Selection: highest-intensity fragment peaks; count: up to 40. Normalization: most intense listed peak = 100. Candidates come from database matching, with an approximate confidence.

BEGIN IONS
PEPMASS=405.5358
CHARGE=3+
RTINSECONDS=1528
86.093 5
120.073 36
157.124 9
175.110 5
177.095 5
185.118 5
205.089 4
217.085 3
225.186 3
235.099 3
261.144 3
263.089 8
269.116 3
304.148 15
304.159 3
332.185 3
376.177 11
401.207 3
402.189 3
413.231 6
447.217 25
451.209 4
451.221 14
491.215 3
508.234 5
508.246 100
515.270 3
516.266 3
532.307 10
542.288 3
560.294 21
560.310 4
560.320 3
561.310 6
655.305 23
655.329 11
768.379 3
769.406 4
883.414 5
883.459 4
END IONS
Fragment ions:
86.093  imm(L/I)
304.159  y2
447.217  b4
451.221  y3
491.215  y4-NH3
508.246  y4
532.307  a5
542.288  b5-H2O
560.310  b5
655.329  y5
883.414  y7
Putative IDs:
  ALFDLFGFER, 0.99
Mods: none
Chemical formula: C59H83N13O15
Theoretical neutral mass: 1213.6132 Da
From protein: Threonine synthase (F7218_01870, A0A7K1NZ53)
Organism: Helicobacter pylori

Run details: Sample details: organism: Helicobacter pylori. Digestion enzyme: trypsin.